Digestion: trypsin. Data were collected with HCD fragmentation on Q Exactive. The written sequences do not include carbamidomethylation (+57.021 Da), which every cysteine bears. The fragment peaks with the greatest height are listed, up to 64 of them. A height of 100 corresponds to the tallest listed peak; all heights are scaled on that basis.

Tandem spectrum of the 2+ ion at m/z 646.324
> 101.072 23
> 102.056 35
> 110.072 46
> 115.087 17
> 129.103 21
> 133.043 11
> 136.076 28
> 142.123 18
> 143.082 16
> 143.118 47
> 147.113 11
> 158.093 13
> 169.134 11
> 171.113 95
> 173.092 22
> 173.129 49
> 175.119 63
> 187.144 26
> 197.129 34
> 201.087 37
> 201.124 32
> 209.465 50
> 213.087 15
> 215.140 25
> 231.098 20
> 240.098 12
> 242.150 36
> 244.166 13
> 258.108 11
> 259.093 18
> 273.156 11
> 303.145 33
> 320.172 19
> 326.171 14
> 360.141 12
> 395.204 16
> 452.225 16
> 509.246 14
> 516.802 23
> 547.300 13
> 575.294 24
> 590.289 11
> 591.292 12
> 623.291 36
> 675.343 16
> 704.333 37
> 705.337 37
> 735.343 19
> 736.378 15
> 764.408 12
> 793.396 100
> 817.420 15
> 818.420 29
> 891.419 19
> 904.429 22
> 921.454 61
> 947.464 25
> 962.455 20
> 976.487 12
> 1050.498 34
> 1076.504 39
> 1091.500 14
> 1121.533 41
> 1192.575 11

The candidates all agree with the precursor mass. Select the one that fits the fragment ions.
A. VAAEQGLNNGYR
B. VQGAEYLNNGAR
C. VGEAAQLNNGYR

Answer: A, VAAEQGLNNGYR. Ion types: b and y; matched: 12 for A, 2 for B and 6 for C.

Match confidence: 99%
Peak assignments:
y1	175.119
y3	395.204
y4	509.246
y5	623.291
y6	736.378
y7	793.396
y8	921.454
y9	1050.498
y10	1121.533
y11	1192.575
b2	171.113
b3	242.150
y1-NH3	158.093
y2-H2O	320.172
y8-NH3	904.429
a2	143.118
Q immonium	101.072
E immonium	102.056
Y immonium	136.076